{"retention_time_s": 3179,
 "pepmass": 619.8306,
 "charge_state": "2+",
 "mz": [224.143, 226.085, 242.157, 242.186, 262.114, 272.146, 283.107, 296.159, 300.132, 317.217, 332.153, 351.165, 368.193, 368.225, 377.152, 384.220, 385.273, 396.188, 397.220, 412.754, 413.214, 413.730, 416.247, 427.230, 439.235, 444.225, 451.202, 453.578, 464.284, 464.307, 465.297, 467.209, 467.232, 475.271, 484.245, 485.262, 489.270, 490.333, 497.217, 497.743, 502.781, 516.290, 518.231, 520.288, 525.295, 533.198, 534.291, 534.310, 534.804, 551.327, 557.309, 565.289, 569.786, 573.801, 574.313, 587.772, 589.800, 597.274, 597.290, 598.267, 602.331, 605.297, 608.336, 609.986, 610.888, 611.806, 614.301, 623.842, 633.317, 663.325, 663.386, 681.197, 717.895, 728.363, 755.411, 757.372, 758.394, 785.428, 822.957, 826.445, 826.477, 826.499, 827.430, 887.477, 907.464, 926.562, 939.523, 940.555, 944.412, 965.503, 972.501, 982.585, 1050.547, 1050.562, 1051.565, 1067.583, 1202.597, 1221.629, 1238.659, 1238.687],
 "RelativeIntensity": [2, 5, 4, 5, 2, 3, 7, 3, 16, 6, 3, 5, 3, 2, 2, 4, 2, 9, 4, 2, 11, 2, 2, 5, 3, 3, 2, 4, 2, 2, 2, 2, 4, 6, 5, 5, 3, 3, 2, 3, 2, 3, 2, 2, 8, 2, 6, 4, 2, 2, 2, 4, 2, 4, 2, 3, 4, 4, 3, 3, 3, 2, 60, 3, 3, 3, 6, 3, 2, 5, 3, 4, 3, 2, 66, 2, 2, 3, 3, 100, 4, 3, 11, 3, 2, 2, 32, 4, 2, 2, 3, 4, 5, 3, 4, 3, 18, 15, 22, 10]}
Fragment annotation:
mz,ion
317.217,y3+
464.284,y4+
551.327,y5+
608.336,y6+
755.411,y7+
826.445,y8+
413.730,y8++
939.523,y9+
1067.583,y10+
534.291,y10++
300.132,b3+
413.214,b4+
484.245,b5+
242.186,y2-H2O+
296.159,y6-NH3++
1050.562,y10-NH3+
525.295,y10-H2O++
283.107,b3-NH3+
396.188,b4-NH3+
467.232,b5-NH3+
614.301,b6-NH3+
757.372,b8-H2O+
427.230,int(NQLA)
Interpretation: GNQLAFGSFGIK, probability 99%
Elemental formula: C57H87N15O16 | Bonds covered: 8 of 11 | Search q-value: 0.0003

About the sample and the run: Proteolytic enzyme: trypsin. Which instrument? timsTOF Pro.